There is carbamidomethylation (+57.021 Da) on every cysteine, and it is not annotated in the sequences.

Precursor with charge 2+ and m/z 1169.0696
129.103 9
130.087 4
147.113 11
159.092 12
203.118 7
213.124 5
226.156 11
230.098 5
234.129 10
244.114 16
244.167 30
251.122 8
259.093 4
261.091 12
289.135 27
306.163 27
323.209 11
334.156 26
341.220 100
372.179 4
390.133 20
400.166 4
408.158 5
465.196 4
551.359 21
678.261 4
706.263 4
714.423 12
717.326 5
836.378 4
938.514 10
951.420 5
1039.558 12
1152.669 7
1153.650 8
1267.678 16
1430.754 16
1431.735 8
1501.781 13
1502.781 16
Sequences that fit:
  WFMEEIAYDITSHYPLPPK - 99%
Modifications: none | Precursor error: +2.5 ppm | Intensity explained: 77% | Cleavages seen: 12 of 18 | Protein: N-acetylgalactosaminyltransferase 7 (GALNT7, Q86SF2) | Position in protein: 512-530 | Taxon: Homo sapiens
Fragment ions: {"y1-H2O": 129.103, "y1-NH3": 130.087, "y1": 147.113, "W immonium": 159.092, "y2-H2O": 226.156, "y2": 244.167, "int. EE": 259.093, "int. ME": 261.091, "a2": 306.163, "y3-H2O": 323.209, "b2": 334.156, "y3": 341.220, "int. EEI": 372.179, "int. MEE": 390.133, "int. FME": 408.158, "b3": 465.196, "y5": 551.359, "y6": 714.423, "b6": 836.378, "y8": 938.514, "y9": 1039.558, "y11": 1267.678, "y12": 1430.754, "y13": 1501.781, "y13 isotope": 1502.781}

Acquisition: The sample was obtained from Homo sapiens. Peptides were produced with trypsin as the protease. Fragmentation | HCD.